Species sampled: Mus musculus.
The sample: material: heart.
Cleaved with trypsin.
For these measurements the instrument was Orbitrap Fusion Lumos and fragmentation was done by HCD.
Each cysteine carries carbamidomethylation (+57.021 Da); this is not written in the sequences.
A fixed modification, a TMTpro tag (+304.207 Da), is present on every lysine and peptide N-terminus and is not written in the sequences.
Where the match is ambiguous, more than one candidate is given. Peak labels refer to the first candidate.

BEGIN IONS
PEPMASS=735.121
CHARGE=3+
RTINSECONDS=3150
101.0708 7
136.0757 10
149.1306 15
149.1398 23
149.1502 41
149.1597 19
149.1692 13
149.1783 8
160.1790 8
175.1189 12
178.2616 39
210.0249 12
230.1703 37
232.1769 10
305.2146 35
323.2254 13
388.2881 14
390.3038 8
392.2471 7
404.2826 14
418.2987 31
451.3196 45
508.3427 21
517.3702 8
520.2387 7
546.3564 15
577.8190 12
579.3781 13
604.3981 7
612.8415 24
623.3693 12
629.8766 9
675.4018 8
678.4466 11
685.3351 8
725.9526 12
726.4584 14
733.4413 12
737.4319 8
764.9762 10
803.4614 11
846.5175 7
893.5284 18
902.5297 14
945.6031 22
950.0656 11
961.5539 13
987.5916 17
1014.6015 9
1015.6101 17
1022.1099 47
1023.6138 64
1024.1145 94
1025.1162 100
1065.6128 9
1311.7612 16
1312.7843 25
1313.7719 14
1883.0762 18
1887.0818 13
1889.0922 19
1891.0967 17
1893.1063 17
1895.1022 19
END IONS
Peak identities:
451.3196,y1
579.3781,y2
678.4466,y3
945.6031,y6
764.9762,y11^2+
893.5284,y13^2+
418.2987,b1
546.3564,b2
675.4018,b3
803.4614,b4
902.5297,b5
1015.6101,b6
629.8766,b8^2+
390.3038,a1
101.0708,imm. Q
305.2146,tag ion
ID: LQEQVLSRPAVVQK, confident, 99%
Molecular formula: C86[13C]14H173N23[15N]4O27 | Monoisotopic mass: 2202.3345 Da | Bonds covered: 10 of 13 | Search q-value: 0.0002 | Protein match: Large ribosomal subunit protein bL28m (Mrpl28, Q9D1B9) | Protein positions: 238-251 | Neutral mass: 2202.341 Da | Order taken from the database: S7-R8, P9-V11